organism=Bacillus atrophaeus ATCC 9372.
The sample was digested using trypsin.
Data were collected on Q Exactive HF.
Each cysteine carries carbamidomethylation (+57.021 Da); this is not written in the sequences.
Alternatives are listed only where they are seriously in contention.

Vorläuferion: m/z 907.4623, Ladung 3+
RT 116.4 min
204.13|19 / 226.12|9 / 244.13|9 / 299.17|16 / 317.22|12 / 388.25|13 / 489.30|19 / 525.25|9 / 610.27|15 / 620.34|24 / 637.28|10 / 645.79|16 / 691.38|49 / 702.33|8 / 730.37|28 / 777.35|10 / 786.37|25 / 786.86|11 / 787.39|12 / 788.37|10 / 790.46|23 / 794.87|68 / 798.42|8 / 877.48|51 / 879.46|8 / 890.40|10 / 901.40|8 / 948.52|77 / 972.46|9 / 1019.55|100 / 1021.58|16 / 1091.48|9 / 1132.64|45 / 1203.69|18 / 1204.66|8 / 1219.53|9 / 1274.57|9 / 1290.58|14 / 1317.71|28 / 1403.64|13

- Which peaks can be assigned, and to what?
  204.13 = y2 +GK | 317.22 = y3 +L | 388.25 = y4 +A | 489.30 = y5 +T | 620.34 = y6 +M | 691.38 = y7 +A | 790.46 = y8 +V | 877.48 = y9 +S | 948.52 = y10 +A | 1019.55 = y11 +A | 1132.64 = y12 +L | 1317.71 = y14 +NA | 244.13 = b2 +DK | 730.37 = b7 | 890.40 = b8 +C | 1091.48 = b10 +SN | 1219.53 = b11 +Q | 610.27 = b11 2+ | 1290.58 = b12 +A | 645.79 = b12 2+ | 1403.64 = b13 +L | 702.33 = b13 2+ | 794.87 = b15 2+ +NA | 226.12 = b2-H2O | 637.28 = b12-NH3 2+ | 299.17 = internal ALN

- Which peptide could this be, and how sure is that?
  DKATSNICSNQALNALAASVAMTALGK
ID confidence: very strong, 99%
Not ruled out: n/a